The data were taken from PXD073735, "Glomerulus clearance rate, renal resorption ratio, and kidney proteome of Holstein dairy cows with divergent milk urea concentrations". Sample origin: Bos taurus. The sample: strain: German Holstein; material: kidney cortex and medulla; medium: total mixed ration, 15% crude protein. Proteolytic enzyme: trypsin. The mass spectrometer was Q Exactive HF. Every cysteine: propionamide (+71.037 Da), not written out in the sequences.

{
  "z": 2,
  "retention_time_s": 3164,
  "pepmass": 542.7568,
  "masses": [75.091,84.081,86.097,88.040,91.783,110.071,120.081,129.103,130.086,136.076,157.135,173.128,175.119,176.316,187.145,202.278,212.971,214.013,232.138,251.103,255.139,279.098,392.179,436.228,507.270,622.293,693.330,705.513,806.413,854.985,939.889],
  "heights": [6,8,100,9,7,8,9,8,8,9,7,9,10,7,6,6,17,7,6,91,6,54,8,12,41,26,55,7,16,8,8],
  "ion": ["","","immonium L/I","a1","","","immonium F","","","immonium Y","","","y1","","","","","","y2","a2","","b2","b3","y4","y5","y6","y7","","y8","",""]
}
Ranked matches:
* DYIADAGFGR	0.99
Elemental formula: C48H69N13O16 | Theoretical neutral mass: 1083.4985 Da | Error: +0.5 ppm | Backbone bonds with an ion: 7 of 9 | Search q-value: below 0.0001 | Measured neutral mass: 1083.499 Da | Order not shown by the fragments: D1-Y2, G7-F8